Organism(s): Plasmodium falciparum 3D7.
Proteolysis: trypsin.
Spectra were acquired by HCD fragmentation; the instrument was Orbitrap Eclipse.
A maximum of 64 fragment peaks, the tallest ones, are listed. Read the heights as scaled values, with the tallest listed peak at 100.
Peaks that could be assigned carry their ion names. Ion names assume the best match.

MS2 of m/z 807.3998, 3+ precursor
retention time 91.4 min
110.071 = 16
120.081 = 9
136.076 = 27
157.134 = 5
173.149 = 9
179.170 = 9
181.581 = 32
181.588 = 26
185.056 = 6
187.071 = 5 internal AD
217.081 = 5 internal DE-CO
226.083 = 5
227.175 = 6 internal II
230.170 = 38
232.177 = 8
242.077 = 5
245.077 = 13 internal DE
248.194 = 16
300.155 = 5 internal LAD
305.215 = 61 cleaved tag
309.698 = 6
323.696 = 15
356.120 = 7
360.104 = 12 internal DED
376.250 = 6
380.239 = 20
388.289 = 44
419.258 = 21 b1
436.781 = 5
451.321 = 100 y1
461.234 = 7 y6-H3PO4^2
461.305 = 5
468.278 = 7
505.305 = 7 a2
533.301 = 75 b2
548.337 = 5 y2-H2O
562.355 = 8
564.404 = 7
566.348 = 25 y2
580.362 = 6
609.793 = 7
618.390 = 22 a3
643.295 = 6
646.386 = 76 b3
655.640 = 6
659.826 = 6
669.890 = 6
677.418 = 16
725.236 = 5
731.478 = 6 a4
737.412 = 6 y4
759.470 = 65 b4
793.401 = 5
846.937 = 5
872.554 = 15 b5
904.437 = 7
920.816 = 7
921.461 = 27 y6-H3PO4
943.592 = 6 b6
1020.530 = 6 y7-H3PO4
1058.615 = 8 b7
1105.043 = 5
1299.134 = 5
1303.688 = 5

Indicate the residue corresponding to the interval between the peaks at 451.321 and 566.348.
With a residue mass of 115.027, aspartate (D) matches the gap of 115.027.

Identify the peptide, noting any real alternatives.
[TMTpro]-NNIILADEDVDS[Phospho]GNDK[TMTpro] (0.99)

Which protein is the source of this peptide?
Uncharacterized protein (PF3D7_0704000, C0H4K3), residues 2062 to 2077.

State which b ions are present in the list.
b1, b2, b3, b4, b5, b6 and b7.

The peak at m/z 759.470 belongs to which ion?
The peak at m/z 759.470 belongs to b4, i.e. the first 4 residues (NNII), charge 1+.